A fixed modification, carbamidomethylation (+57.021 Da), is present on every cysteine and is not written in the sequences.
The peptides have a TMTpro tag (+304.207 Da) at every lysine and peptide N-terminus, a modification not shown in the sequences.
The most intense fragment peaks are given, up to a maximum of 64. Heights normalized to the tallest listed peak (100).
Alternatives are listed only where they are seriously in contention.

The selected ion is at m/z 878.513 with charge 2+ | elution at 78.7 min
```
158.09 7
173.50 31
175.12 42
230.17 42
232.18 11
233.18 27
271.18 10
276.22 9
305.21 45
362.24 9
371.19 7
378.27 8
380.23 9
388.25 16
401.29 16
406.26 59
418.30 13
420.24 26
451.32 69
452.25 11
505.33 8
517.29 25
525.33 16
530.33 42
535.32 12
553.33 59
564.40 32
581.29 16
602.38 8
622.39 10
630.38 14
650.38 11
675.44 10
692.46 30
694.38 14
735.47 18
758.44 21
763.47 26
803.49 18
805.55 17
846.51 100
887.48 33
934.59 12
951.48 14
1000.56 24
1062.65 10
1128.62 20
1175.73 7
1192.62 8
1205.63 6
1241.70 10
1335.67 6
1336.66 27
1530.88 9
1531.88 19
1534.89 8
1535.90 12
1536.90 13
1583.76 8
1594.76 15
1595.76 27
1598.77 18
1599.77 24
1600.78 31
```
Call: M(ox)ELQEIQLK, tentative, 50%; alternatively M(ox)EIQEIQLK, tentative, 50%
These differ only by I and L, which have the same mass.
Neutral mass: 1755.011 Da
Assignments under the best match:
```
158.09 7 none
173.50 31 none
175.12 42 none
230.17 42 none
232.18 11 none
233.18 27 none
271.18 10 none
276.22 9 none
305.21 45 intact tag
362.24 9 none
371.19 7 none
378.27 8 none
380.23 9 none
388.25 16 none
401.29 16 none
406.26 59 none
418.30 13 none
420.24 26 none
451.32 69 y1
452.25 11 b1
505.33 8 none
517.29 25 b2-64
525.33 16 none
530.33 42 none
535.32 12 none
553.33 59 none
564.40 32 y2
581.29 16 b2
602.38 8 none
622.39 10 none
630.38 14 b3-64
650.38 11 none
675.44 10 y3-17
692.46 30 y3
694.38 14 b3
735.47 18 none
758.44 21 b4-64
763.47 26 none
803.49 18 none
805.55 17 y4
846.51 100 prec-64^2
887.48 33 b5-64
934.59 12 y5
951.48 14 b5
1000.56 24 b6-64
1062.65 10 y6
1128.62 20 b7-64
1175.73 7 y7
1192.62 8 b7
1205.63 6 none
1241.70 10 b8-64
1335.67 6 none
1336.66 27 none
1530.88 9 none
1531.88 19 none
1534.89 8 none
1535.90 12 none
1536.90 13 none
1583.76 8 none
1594.76 15 none
1595.76 27 none
1598.77 18 none
1599.77 24 none
1600.78 31 none
```

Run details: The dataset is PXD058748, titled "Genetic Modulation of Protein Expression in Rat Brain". The origin of the sample is Rattus norvegicus. Sample conditions: material: whole brain. Peptides were generated by digestion with trypsin. Note that the data were acquired on Orbitrap Fusion with HCD fragmentation.